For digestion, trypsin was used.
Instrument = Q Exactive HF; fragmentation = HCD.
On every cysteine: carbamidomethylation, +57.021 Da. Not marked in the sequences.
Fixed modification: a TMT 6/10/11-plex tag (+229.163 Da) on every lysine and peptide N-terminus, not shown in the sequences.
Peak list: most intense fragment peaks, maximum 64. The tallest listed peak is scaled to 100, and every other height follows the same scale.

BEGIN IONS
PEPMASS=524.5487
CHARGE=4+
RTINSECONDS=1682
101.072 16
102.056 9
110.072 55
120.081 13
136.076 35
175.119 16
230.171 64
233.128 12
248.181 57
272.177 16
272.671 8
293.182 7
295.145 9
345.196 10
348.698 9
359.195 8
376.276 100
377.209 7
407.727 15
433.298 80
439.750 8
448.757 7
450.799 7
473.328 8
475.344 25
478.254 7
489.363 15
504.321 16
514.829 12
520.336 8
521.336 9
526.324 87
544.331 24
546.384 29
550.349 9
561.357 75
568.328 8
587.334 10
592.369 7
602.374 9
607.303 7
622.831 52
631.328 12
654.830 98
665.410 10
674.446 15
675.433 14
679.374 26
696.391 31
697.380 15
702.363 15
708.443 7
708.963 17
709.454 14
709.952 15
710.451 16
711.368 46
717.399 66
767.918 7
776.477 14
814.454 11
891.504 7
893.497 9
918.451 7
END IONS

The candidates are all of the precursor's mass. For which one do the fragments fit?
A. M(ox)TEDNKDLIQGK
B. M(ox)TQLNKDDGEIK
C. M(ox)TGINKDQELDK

Candidate A. b and y ions matched in the spectrum: 10 for A, 5 for B and 3 for C.

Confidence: 0.99
Peaks accounted for:
- y1+, 376.276
- y2+, 433.298
- y3+, 561.357
- y4+, 674.446
- b1+, 377.209
- b2+, 478.254
- b3+, 607.303
- b7++, 654.830
- b8++, 711.368
- b9++, 767.918
- y3-NH3+, 544.331
- y3-NH3++, 272.671
- b8-H2O++, 702.363
- internal DNK, 587.334
- imm(Q), 101.072
- imm(E), 102.056
- cleaved tag, 230.171